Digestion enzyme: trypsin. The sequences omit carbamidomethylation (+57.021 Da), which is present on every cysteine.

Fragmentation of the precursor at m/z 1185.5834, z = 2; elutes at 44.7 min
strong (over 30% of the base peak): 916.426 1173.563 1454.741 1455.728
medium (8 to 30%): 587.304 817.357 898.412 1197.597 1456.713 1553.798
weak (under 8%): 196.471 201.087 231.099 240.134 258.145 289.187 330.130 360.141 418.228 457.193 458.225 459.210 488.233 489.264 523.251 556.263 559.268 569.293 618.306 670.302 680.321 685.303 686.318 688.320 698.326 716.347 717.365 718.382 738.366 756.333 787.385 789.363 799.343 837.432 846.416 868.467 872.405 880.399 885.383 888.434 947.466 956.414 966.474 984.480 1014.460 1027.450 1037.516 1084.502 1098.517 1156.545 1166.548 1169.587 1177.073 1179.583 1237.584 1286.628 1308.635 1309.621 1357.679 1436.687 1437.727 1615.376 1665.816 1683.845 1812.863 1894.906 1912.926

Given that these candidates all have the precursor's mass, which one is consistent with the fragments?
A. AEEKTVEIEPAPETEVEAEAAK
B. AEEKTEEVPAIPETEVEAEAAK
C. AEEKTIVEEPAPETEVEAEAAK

B, that is, AEEKTEEVPAIPETEVEAEAAK. The counts of b and y ions that match are 15 for A, 22 for B and 14 for C.

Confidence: almost certain, 99%
Peaks accounted for: y11 = 1173.563, y14 = 1454.741, b8 = 916.426, b11 = 1197.597, b7 = 817.357, b8-H2O = 898.412, y15 = 1553.798, int(EK-H2O) = 240.134, a8 = 888.434, y18 = 1912.926, b5 = 559.268, b6 = 688.320, y13 = 1357.679, int(TEEV) = 459.210, y6 = 618.306, y7 = 717.365, b4 = 458.225, b2 = 201.087, int(EK) = 258.145, y12 = 1286.628, b7-H2O = 799.343, y5 = 489.264, b3 = 330.130, int(PETEV) = 556.263, y3 = 289.187, b6-H2O = 670.302, y9 = 947.466, int(TEE) = 360.141, int(PETEVE) = 685.303, b10 = 1084.502, y14-NH3 = 1437.727, y4 = 418.228, precursor-NH3++ = 1177.073, y8 = 846.416, b11-H2O = 1179.583, int(TE) = 231.099, y11-NH3 = 1156.545, y18-H2O = 1894.906, a7 = 789.363, int(EEKT) = 488.233, y16-NH3 = 1665.816, int(PETE) = 457.193